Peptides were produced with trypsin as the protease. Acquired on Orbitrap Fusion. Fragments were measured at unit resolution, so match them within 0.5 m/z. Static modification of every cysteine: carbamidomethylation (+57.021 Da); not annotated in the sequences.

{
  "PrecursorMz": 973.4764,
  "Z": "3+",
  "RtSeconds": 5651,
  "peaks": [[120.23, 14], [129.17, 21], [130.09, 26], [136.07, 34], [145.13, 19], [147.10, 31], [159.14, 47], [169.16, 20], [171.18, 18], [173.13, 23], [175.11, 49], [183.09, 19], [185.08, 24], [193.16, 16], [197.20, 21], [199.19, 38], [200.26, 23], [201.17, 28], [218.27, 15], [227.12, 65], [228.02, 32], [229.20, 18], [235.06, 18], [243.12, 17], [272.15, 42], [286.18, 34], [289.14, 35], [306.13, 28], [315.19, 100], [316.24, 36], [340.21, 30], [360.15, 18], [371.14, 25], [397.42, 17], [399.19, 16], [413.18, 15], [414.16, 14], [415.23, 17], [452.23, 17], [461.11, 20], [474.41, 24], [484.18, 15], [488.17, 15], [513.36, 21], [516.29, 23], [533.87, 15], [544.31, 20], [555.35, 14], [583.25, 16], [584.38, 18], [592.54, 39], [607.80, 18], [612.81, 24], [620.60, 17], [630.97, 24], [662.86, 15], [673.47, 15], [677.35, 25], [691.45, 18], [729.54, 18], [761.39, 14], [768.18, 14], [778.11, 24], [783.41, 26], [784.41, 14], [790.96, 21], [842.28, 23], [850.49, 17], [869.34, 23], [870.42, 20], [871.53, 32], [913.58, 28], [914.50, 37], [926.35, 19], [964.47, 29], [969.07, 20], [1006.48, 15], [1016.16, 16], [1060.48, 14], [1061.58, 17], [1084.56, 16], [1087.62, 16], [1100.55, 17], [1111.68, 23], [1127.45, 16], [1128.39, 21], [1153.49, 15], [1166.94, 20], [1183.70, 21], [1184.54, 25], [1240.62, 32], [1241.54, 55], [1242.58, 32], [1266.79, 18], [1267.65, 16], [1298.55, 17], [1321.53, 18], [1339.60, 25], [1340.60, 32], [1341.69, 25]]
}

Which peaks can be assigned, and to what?
130.09 [y1-17]; 136.07 [imm. Y]; 147.10 [y1]; 159.14 [imm. W]; 218.27 [y2]; 306.13 [a2]; 315.19 [y3]; 452.23 [y4]; 592.54 [y11^2]; 677.35 [y13^2]; 783.41 [y7]; 784.41 [y7 13C]; 964.47 [b7]; 1127.45 [b8]; 1128.39 [y20^2]; 1183.70 [y11]; 1240.62 [y12]; 1339.60 [b10]

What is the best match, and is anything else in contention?
* WFDTNYHYIVPELGPDTSFALHPAK | very high

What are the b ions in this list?
b7, b8 and b10.